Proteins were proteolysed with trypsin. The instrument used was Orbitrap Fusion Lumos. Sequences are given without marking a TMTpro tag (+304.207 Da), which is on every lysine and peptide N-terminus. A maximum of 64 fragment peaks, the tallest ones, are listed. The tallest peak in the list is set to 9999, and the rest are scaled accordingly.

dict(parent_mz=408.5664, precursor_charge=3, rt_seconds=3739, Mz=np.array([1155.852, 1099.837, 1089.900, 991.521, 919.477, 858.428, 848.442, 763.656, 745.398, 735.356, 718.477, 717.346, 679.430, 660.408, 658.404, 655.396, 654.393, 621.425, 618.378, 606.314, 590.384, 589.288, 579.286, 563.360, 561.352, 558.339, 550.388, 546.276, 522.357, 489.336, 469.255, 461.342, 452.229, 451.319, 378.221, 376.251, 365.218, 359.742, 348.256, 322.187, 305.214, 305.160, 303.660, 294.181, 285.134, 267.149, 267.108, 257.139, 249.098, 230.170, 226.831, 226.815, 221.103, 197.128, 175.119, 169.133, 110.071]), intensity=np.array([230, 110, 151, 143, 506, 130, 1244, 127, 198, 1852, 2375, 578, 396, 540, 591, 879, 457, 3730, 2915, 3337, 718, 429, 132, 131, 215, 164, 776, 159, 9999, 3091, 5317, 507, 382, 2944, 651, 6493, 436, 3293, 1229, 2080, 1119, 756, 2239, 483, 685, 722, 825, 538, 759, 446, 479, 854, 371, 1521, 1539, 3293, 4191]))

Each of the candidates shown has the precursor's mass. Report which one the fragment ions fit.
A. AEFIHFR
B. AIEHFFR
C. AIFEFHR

(B)

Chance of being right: 99%
Annotation:
110.07  imm(H)
175.12  y1
249.10  EH-H2O internal
257.14  HF-CO internal
267.11  EH internal
285.13  HF internal
303.66  y4^2
305.16  y2-NH3
305.21  intact tag
322.19  y2
348.26  a1
376.25  b1
378.22  b4^2
452.23  y3-NH3
461.34  a2
469.26  y3
489.34  b2
589.29  y4-NH3
590.38  a3
606.31  y4
618.38  b3
717.35  y5-H2O
735.36  y5
848.44  y6